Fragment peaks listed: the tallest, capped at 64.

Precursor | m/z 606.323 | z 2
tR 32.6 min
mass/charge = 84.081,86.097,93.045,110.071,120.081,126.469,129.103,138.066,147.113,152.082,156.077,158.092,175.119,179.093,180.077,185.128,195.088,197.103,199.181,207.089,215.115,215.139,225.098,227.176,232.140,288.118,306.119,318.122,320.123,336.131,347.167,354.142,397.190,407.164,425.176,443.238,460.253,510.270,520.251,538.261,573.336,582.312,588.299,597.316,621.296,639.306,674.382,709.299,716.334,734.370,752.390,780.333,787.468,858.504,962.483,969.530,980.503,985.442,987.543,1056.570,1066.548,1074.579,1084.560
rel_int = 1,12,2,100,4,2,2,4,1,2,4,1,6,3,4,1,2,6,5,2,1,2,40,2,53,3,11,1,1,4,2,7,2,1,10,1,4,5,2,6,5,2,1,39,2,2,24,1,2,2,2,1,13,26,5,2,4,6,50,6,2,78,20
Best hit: HSEAITLLDGR 0.99
Chemical formula: C51H86N16O18
Theoretical neutral mass: 1210.6306 Da
Intensity explained: 86%
Cleavages seen: 10 of 10
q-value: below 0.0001
Protein match: WSC domain-containing protein (SMACR_04850, A0A8S8ZXU5)
Position in protein: 735-745
Organism: Sordaria macrospora
Precursor neutral mass: 1210.631 Da
Cleavage: one end was not made by the enzyme
Peaks accounted for: immonium L/I 86.097; immonium H 110.071; y1-NH3 158.092; y1 175.119; internal AI 185.128; a2 197.103; internal LL-CO 199.181; b2-H2O 207.089; y2-NH3 215.115; internal IT 215.139; b2 225.098; internal LL 227.176; y2 232.140; internal SEA 288.118; b3-H2O 336.131; y3 347.167; b3 354.142; b4-H2O 407.164; b4 425.176; y4 460.253; a5 510.270; b5-H2O 520.251; b5 538.261; y5 573.336; precursor-H2O 2+ 597.316; b6-H2O 621.296; b6 639.306; y6 674.382; b7 752.390; y7 787.468; y8 858.504; y9-H2O 969.530; b9 980.503; y9 987.543; y10-H2O 1056.570; y10 1074.579

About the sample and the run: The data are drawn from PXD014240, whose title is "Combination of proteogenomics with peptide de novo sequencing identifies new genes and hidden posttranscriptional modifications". Source organism: Sordaria macrospora. Experimental condition: strain: R19027 (wild type); genotype: wild type; genome: PRJNA391581; material: mycelium; time: 7 days; medium: BMM liquid medium; method: trypsin digestion, pH 8. The sample was digested using trypsin.